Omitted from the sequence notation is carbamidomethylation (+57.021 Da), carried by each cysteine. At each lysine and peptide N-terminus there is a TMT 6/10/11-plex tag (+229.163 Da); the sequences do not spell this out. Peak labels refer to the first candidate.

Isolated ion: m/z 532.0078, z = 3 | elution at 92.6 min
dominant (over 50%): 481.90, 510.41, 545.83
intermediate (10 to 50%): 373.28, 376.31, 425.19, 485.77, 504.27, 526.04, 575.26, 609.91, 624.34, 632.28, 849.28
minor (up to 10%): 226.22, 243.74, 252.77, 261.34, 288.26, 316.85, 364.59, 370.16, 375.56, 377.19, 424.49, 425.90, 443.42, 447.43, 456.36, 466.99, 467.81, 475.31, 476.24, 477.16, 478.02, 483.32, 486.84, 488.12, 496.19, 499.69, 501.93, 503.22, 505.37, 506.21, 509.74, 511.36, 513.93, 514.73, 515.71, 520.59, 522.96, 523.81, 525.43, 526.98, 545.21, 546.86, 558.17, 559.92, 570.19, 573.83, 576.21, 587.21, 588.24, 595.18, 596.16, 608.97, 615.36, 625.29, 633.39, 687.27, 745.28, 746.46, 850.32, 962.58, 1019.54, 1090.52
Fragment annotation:
y1 376.31
y2 504.27
y3 575.26
y3^2 288.26
y4 632.28
y4^2 316.85
y5 745.28
y5^2 373.28
y7^2 485.77
b4 624.34
b6 849.28
b6^2 425.19
b7 962.58
b7^2 481.90
b8^2 510.41
b9^2 545.83
b10^2 609.91
y3-17 558.17
y4-17 615.36
parent-18^3 526.04
y1 13C 377.19
y2 13C 505.37
y3 13C 576.21
b4 13C 625.29
y4 13C 633.39
y5 13C 746.46
b6 13C 850.32
Putative IDs:
- ILPAPQLGAQK (confident, 99%)
PTMs: only the fixed ones; Elemental formula: C68[13C]8H130N16[15N]2O18; Theoretical neutral mass: 1593.0020 Da; Precursor error: -0.2 ppm; Matched intensity: 84%; Backbone bonds with an ion: 6 of 10; Protein match: BCAS3 microtubule associated cell migration factor (Bcas3, Q8CCN5); Protein positions: 128-138; Taxon: Mus musculus; Measured neutral mass: 1593.002 Da; Order not shown by the fragments: I1-A4, P5-Q6

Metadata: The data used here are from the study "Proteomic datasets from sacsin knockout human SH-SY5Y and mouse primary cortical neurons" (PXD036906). This sample is of Mus musculus origin. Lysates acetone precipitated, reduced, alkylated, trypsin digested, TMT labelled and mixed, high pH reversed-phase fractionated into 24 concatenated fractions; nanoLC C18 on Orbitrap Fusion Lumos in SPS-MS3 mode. The digestion used trypsin. Fragmented by CID. Fragment tolerance: 0.5 m/z.